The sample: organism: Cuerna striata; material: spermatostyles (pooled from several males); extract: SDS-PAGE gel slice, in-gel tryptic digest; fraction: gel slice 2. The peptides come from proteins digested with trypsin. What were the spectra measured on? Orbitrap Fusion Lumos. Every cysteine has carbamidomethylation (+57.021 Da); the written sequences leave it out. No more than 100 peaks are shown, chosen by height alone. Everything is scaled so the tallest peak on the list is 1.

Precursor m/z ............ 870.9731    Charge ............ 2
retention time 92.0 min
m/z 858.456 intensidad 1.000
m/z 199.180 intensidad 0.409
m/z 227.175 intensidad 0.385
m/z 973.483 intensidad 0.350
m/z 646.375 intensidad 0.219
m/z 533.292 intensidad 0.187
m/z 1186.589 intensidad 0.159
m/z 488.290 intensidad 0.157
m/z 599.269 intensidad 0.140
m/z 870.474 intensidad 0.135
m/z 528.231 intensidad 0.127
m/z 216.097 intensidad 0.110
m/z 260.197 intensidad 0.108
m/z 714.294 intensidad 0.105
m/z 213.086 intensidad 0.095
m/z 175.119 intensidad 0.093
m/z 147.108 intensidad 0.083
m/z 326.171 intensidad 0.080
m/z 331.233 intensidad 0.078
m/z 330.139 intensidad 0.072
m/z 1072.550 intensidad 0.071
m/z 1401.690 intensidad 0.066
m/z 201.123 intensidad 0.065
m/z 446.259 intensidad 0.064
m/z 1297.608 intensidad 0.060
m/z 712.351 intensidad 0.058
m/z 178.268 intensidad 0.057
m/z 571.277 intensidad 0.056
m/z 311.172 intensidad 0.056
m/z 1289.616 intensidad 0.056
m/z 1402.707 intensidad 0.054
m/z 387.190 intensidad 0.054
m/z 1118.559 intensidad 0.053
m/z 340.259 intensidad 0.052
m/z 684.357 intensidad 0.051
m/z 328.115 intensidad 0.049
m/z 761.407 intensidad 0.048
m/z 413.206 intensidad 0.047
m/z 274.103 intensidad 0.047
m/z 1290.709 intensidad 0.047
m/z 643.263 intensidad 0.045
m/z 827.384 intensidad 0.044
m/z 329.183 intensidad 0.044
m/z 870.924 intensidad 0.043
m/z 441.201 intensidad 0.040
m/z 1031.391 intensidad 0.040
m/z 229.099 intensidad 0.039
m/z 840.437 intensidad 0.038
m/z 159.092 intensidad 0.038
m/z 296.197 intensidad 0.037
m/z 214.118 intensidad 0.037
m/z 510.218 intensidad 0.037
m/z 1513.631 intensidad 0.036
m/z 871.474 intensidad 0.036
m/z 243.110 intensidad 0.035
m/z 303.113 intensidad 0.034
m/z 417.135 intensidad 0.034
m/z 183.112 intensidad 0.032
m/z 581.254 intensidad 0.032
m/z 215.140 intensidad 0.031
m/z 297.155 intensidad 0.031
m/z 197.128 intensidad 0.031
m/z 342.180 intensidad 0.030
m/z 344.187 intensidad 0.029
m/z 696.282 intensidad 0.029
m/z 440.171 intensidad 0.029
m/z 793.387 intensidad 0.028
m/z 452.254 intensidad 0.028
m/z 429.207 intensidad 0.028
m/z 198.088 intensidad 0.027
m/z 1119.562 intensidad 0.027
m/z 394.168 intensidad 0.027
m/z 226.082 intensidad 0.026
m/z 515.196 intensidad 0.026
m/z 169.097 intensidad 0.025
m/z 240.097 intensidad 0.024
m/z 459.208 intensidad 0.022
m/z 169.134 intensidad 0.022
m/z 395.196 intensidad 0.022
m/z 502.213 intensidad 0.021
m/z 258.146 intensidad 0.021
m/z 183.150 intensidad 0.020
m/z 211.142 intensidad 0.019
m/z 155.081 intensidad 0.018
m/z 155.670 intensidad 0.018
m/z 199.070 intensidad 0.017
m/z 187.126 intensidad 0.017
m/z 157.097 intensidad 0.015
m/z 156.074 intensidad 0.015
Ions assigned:
y2+ 260.197
y3+ 331.233
y4+ 446.259
y5+ 533.292
y6+ 646.375
y7+ 761.407
y8+ 858.456
y9+ 973.483
y10+ 1072.550
y11+ 1186.589
y13+ 1401.690
b2+ 227.175
b3+ 340.259
y8-H2O+ 840.437
a2+ 199.180
internal LS-H2O 183.112
internal SQ-H2O 198.088
internal LS 201.123
internal DP 213.086
internal NV 214.118
internal SQ 216.097
internal QN 243.110
internal SDA 274.103
internal LSQ-H2O 311.172
internal PDL 326.171
internal DPD 328.115
internal LSQ 329.183
internal SQN 330.139
internal QNV 342.180
internal SQNV 429.207
internal DPDL 441.201
internal PDLSD 528.231
internal PDLSDA 599.269
Ranking:
* LLLSQNVDPDLSDALK [99%]
Chemical formula: C76H129N19O27
Calculated mass: 1739.9305 Da
Error: +0.6 ppm
Intensity explained: 65%
Cleavages seen: 12 of 15
Precursor neutral mass: 1739.932 Da